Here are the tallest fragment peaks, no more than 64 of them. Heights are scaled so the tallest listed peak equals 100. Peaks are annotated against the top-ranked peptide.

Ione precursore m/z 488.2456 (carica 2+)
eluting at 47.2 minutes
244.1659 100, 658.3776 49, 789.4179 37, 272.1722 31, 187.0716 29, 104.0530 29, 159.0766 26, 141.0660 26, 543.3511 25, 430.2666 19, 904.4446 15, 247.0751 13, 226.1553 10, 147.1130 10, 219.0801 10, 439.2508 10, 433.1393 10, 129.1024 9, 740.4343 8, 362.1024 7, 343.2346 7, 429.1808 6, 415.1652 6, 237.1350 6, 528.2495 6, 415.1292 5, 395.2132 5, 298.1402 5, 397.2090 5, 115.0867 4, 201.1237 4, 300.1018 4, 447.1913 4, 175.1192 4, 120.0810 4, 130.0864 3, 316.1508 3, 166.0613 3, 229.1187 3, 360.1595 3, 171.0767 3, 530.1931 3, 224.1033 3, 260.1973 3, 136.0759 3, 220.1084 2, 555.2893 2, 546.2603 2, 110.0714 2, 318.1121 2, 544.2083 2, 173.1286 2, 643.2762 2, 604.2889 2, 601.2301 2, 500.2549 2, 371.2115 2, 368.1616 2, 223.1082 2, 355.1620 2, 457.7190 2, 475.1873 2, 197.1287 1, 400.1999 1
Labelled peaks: 147.1130 y1, 244.1659 y2, 343.2346 y3, 430.2666 y4, 543.3511 y5, 658.3776 y6, 789.4179 y7, 395.2132 y7^2+, 904.4446 y8, 187.0716 b2, 318.1121 b3, 433.1393 b4, 129.1024 y1-18, 130.0864 y1-17, 226.1553 y2-18, 300.1018 b3-18, 415.1292 b4-18, 159.0766 a2, 173.1286 int IS-28, 197.1287 int VP, 201.1237 int IS, 219.0801 int DM-28, 229.1187 int DI, 247.0751 int DM, 298.1402 int DIS-18, 316.1508 int DIS, 360.1595 int MDI, 362.1024 int DMD, 447.1913 int MDIS, 475.1873 int DMDI, 104.0530 imm. M
Peptide call: ADMDISVPK
Posterior probability: 99%
Modified residues: none
Formula: C41H70N10O15S
Calculated mass: 974.4743 Da
Error: +2.4 ppm
Explained intensity: 74%
Measured neutral mass: 974.477 Da

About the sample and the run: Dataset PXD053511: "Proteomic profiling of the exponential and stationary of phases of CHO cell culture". Source species: Cricetulus griseus. Digest: trypsin. Spectra were acquired by HCD fragmentation; the instrument was Orbitrap Eclipse.